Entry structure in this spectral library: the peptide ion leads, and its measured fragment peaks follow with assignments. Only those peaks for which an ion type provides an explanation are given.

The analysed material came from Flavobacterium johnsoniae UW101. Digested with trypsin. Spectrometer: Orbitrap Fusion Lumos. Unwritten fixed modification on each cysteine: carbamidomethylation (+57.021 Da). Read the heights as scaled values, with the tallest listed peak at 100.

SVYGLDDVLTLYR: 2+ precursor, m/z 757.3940
136.075: 100 [Imm-Y];
158.091: 5 [y1-NH3];
159.112: 84 [a2];
175.118: 29 [y1];
187.106: 28 [b2];
197.127: 9 [LT-H2O internal];
215.138: 5 [LT internal];
221.091: 22 [YG internal];
321.155: 11 [y2-NH3];
330.127: 7 [DDV internal];
332.158: 7 [b3-H2O];
338.180: 17 [y2];
389.180: 8 [b4-H2O];
401.165: 8 [GLDD internal];
407.191: 7 [b4];
449.201: 8 [YGLD internal];
451.264: 17 [y3];
552.310: 38 [y4];
655.336: 6 [y11-H2O++];
665.394: 58 [y5];
764.462: 60 [y6];
879.489: 49 [y7];
994.514: 89 [y8];
1107.595: 19 [y9];
1164.619: 97 [y10];
1327.681: 53 [y11]
Chance of being right: 99%

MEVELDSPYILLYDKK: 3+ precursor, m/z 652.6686
233.094: 86 [a2];
261.089: 100 [b2];
275.206: 30 [y2];
316.149: 12 [LDS internal];
340.149: 19 [EVE-H2O internal];
358.158: 15 [EVE internal];
360.155: 21 [b3];
374.206: 23 [PYI internal];
390.233: 19 [y3];
392.180: 13 [LYD internal];
413.201: 54 [LDSP internal];
463.181: 11 [DSPY internal];
487.289: 15 [PYIL internal];
553.295: 47 [y4];
576.835: 17 [y9++];
666.379: 53 [y5];
779.463: 80 [y6];
804.345: 16 [b7];
892.546: 30 [y7];
1055.606: 29 [y8];
1152.659: 66 [y9];
1239.686: 20 [y10];
1354.715: 29 [y11]
Chance of being right: 99%

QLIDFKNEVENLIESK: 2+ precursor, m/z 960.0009
200.138: 17 [NL-CO internal];
214.154: 100 [a2];
216.133: 29 [y2-H2O];
224.138: 39 [b2-H2O];
225.122: 18 [b2-NH3];
228.133: 22 [NL internal];
229.117: 26 [ID internal];
234.144: 95 [y2];
242.149: 77 [b2];
243.133: 13 [IE internal];
244.092: 35 [NE internal];
276.170: 26 [FK internal];
337.224: 13 [b3-H2O];
338.205: 29 [b3-NH3];
339.166: 12 [ENL-H2O internal];
343.159: 20 [NEV internal];
345.175: 74 [y3-H2O];
355.233: 21 [b3];
357.176: 14 [ENL internal];
363.186: 29 [y3];
452.247: 41 [b4-H2O];
453.232: 39 [b4-NH3];
476.269: 38 [y4];
600.298: 17 [b5-NH3];
703.395: 14 [y6];
832.439: 17 [y7];
951.493: 18 [prec-NH3++];
971.476: 22 [b8-NH3];
1070.552: 22 [b9-NH3];
1174.587: 37 [y10];
1302.682: 16 [y11];
1425.721: 15 [b12-H2O]
Chance of being right: 99%